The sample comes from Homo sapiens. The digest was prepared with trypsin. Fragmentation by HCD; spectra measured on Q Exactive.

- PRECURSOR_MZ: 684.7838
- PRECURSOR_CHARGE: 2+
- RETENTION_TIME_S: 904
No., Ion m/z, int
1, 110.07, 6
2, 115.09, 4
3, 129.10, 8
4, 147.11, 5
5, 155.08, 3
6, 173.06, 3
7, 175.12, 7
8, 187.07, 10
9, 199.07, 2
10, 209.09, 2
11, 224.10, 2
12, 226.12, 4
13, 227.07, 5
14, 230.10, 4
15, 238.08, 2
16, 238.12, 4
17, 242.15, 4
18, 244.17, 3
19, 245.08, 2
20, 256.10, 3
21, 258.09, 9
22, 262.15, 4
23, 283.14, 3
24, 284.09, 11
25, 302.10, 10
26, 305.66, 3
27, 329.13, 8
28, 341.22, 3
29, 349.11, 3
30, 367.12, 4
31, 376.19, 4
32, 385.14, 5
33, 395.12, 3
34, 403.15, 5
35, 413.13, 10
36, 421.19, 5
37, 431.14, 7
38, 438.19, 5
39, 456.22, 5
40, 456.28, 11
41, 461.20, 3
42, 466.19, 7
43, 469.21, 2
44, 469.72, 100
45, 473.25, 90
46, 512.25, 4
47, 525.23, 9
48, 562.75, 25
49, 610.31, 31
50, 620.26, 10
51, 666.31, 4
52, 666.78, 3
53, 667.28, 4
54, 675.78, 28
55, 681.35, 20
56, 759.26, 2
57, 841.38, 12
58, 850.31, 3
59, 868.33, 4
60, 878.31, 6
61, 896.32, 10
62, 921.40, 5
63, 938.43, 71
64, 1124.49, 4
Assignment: EDGEPC[+57.0215]AHPNSR
ID confidence: almost certain, 99%
Modifications: carbamidomethylation on C6
Bonds covered: 11 of 11
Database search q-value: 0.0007
Specificity: one end was not made by the enzyme
Order not shown by the fragments: none
Peaks accounted for:
175.12: y1+
262.15: y2+
376.19: y3+
473.25: y4+
610.31: y5+
681.35: y6+
841.38: y7+
421.19: y7++
938.43: y8+
469.72: y8++
1124.49: y10+
562.75: y10++
620.26: y11++
245.08: b2+
302.10: b3+
431.14: b4+
759.26: b7+
896.32: b8+
456.22: y4-NH3+
921.40: y8-NH3+
461.20: y8-NH3++
525.23: y9-H2O++
227.07: b2-H2O+
284.09: b3-H2O+
413.13: b4-H2O+
878.31: b8-H2O+
403.15: a4+
868.33: a8+
675.78: precursor-H2O++
173.06: internal DG
187.07: internal GE
230.10: internal PC[+57.0215]-CO
258.09: internal PC[+57.0215]
329.13: internal PC[+57.0215]A
466.19: internal PC[+57.0215]AH
110.07: H immonium